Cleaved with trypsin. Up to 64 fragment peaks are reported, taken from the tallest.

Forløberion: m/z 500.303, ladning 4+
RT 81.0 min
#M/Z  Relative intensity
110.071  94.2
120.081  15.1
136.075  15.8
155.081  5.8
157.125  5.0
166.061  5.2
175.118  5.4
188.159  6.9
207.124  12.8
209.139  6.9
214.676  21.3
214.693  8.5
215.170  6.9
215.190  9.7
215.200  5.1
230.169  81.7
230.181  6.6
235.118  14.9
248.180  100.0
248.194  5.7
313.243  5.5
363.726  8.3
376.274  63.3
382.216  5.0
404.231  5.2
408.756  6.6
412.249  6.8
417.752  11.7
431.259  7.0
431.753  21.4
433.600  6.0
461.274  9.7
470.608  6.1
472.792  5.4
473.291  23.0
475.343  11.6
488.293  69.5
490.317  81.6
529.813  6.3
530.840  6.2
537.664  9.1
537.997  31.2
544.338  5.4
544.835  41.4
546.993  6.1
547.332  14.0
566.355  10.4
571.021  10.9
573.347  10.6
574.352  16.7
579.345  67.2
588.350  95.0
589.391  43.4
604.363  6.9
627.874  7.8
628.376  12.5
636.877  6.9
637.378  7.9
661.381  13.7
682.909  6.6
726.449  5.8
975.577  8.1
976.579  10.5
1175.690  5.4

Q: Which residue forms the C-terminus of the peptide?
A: Residue: lysine (K).

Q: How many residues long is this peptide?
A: It contains 13 residues.

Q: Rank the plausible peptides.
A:
1. [+229.1629]-ERFTVLISPHVNK[+229.1629] | 99%

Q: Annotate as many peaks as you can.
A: 110.071: imm H; 120.081: imm F; 207.124: int PH-CO; 230.169: tag ion; 235.118: int PH; 363.726: y(4)^2; 376.274: y(1); 382.216: b(4)^2; 412.249: y(5)^2; 431.753: b(5)^2; 461.274: int FTVL; 470.608: b(10)^3; 473.291: y(2)-NH3; 488.293: b(6)^2; 490.317: y(2); 544.835: b(7)^2; 547.332: y(12)^3; 579.345: b(8)-H2O^2; 588.350: b(8)^2; 589.391: y(3); 627.874: b(9)-H2O^2; 636.877: b(9)^2; 637.378: b(9)^2 13C; 726.449: y(4); 975.577: b(6); 1175.690: b(8)

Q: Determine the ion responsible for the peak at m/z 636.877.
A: You are looking at b(9)^2 at m/z 636.877, which corresponds to the first 9 residues (ERFTVLISP), charge 2+.

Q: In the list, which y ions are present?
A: y1, y2, y3, y4, y5 and y12.